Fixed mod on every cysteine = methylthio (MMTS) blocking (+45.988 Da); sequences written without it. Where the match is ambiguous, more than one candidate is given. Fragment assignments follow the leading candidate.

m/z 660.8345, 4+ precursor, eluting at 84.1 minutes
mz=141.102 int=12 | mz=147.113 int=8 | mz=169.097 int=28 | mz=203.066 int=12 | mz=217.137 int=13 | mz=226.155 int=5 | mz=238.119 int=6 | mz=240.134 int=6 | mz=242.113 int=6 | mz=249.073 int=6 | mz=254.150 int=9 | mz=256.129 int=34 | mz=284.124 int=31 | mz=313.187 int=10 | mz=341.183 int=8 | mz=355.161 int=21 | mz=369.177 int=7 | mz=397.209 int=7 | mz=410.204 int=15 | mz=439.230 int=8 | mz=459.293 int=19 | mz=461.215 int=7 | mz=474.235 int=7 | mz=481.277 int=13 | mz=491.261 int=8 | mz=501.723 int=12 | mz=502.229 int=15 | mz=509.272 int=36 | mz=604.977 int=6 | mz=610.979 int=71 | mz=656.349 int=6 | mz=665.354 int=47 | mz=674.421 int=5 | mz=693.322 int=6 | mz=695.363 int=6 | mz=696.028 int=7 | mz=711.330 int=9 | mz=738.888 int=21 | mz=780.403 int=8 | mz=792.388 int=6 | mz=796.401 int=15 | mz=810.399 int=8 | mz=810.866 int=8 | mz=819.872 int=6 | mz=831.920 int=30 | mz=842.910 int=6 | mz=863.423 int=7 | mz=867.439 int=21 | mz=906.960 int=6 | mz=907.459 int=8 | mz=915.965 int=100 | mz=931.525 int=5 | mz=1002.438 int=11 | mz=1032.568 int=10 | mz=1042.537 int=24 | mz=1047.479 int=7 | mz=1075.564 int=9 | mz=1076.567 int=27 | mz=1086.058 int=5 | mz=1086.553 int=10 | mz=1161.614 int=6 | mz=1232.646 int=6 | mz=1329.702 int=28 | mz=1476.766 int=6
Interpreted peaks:
y1 +K 147.113
y4 +PSK 459.293
y6 +SK 674.421
y8 +EQ 931.525
y9 +T 1032.568
y10 +E 1161.614
y11 +A 1232.646
y12 +P 1329.702
y12++ 665.354
y13 +F 1476.766
y13++ 738.888
y14++ +D 796.401
y15++ +A 831.920
y16++ +A 867.439
y17++ +P 915.965
y17+++ 610.979
y20++ +PGV 1042.537
y20+++ 695.363
y21++ +S 1086.058
y23+++ +PA 780.403
b2 +DS 203.066
b8 711.330
b9 +V 810.399
b10 +P 907.459
y12-H2O++ 656.349
y17-H2O++ 906.960
b3-H2O 284.124
b8-H2O 693.322
b9-H2O 792.388
internal PA-CO 141.102
internal PA 169.097
internal KP 226.155
internal PAS-H2O 238.119
internal PAA 240.134
internal SPG 242.113
internal PGV 254.150
internal PAS 256.129
internal SKP 313.187
internal SPGV 341.183
internal PAAD 355.161
internal PASPG 410.204
internal PAADF 502.229
internal PASPGV 509.272
y21++ iso1 1086.553
Putative peptide: DSVPASPGVPAADFPAETEQSKPSKK 99%
Mods: none | Formula: C115H182N30O41 | Calculated monoisotopic mass: 2639.3079 Da | Error: +0.4 ppm | Intensity explained: 81% | Bond coverage: 18 of 25 | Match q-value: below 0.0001 | Protein's organism: Mus musculus | Measured neutral mass: 2639.309 Da | Order not shown by the fragments: D1-S2, P4-A5, P7-G8, E19-Q20, S21-K22, P23-K25

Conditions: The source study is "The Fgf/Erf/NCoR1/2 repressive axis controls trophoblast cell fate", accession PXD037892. Origin (species): Mus musculus. Protease for the digest: trypsin. Fragment ions were generated by HCD.